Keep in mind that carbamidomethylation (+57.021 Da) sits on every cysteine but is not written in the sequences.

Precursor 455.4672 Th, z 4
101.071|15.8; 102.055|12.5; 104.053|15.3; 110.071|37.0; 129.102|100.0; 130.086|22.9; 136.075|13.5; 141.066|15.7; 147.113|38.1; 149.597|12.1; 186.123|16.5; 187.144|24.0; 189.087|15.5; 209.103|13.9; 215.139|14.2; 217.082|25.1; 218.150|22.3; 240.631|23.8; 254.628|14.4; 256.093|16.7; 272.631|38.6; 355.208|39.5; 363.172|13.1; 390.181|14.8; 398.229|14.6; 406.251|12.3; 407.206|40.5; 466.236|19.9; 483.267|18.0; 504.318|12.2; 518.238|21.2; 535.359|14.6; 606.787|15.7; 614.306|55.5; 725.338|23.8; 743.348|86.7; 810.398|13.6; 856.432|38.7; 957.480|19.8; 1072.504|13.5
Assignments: y1 at 147.11 | y2 at 218.15 | y3 at 355.21 | y4 at 483.27 | y5 at 614.31 | y6 at 743.35 | y7 at 856.43 | y8 at 957.48 | y9 at 1072.50 | b2 at 186.12 | b4 at 390.18 | b5 at 518.24 | y1-H2O at 129.10 | y1-NH3 at 130.09 | y4-NH3 at 466.24 | y6-H2O at 725.34 | y6-H2O 2+ at 363.17 | y11-H2O 2+ at 606.79 | TL-CO internal at 187.14 | TD-CO internal at 189.09 | HA internal at 209.10 | TL internal at 215.14 | TD internal at 217.08 | imm Q at 101.07 | imm E at 102.06 | imm M at 104.05 | imm H at 110.07
Shortlist:
- GKGM(ox)QAGTDTLEMQHAK | 0.99
Chemical formula: C73H123N23O27S2; Theoretical neutral mass: 1817.8400 Da; Explained intensity: 76%; Cleavages seen: 12 of 16; From protein: Nebulette (NEBL, O76041); Species: Homo sapiens; Observed mass: 1817.840 Da; Order not shown by the fragments: G1-K2, G3-M4, A6-T8

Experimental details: The sample was obtained from Homo sapiens. Experimental condition: material: right atrium biopsy; clinical group: mitral valve regurgitation; fraction: 3. Enzymatic digestion was performed using trypsin. Peptides were fragmented with HCD and the spectra were recorded on Q Exactive.